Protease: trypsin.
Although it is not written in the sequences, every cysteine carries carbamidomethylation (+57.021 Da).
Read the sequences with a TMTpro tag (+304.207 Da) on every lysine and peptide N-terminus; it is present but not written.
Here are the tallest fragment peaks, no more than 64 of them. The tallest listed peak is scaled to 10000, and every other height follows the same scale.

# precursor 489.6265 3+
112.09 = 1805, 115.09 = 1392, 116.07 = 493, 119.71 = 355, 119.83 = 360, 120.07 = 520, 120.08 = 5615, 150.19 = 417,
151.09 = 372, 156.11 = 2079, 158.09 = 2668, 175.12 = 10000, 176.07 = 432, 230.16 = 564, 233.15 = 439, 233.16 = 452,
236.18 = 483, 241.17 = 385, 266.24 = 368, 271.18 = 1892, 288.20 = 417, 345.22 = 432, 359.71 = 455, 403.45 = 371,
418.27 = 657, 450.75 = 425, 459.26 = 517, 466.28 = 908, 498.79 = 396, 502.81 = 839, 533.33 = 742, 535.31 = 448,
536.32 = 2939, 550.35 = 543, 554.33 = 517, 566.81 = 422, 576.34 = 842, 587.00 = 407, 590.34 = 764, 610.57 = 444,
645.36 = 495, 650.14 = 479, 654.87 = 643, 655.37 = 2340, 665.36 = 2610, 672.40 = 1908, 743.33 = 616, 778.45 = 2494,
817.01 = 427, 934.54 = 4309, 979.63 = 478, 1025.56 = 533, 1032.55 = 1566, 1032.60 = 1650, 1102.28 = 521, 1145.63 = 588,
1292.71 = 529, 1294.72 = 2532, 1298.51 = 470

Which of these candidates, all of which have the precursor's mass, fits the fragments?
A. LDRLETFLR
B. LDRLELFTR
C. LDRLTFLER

Answer: A
How many b and y ions match? 11 for A, 8 for B and 6 for C.

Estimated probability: 0.99
Annotation:
mz,ion
175.12,y1
120.08,imm. F
934.54,y7
536.32,y4
158.09,y1-17
665.36,y5
778.45,y6
672.40,b3-17
271.18,y2-17
112.09,imm. R-17
1032.60,b6
1032.55,y8-17
466.28,b5^2+
590.34,b7^2+
533.33,b2
459.26,y7-17^2+
345.22,b3^2+
288.20,y2